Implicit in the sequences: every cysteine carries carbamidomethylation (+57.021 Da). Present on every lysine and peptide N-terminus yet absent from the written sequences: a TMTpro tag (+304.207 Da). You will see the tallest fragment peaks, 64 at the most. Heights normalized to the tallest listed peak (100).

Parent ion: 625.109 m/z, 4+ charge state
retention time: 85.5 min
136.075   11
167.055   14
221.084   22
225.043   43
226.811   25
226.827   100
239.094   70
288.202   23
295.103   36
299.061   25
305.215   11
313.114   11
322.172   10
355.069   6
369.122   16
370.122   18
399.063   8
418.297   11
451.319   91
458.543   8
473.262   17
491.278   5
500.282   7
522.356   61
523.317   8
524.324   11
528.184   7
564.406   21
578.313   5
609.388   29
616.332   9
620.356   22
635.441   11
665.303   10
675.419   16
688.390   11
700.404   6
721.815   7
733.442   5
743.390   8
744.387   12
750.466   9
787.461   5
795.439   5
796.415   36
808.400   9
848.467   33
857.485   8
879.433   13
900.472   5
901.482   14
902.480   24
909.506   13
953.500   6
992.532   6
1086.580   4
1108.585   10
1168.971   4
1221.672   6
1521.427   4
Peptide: ISDIDPYIIVNAGNVSAK [very high]
Mods: only the fixed ones; Elemental formula: C100[13C]14H187N23[15N]4O34; Theoretical neutral mass: 2496.4085 Da; Share of listed intensity explained: 28%; Cleavages seen: 9 of 17; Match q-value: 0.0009; From protein: CUB domain-containing protein (Bd1137, Q6MNU6); Location: 45-62; Observed mass: 2496.407 Da
Interpreted peaks: imm. Y (136.075), whole tag (305.215), b1 (418.297), y1 (451.319), y2 (522.356), y3 (609.388), b3 (620.356), int PYIIVN (700.404), b4 (733.442), b5 (848.467), b7 (1108.585), b8 (1221.672)

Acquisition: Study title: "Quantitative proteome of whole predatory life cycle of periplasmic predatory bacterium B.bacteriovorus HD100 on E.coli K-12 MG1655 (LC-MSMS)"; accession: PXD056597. Species of origin: Bdellovibrio bacteriovorus HD100. Sample conditions: strain: HD100 and K-12 MG1655; material: cell pellet; genotype: wild type; medium: Ca/HEPES buffer. Digest: trypsin. The measurements were made on Orbitrap Fusion Lumos.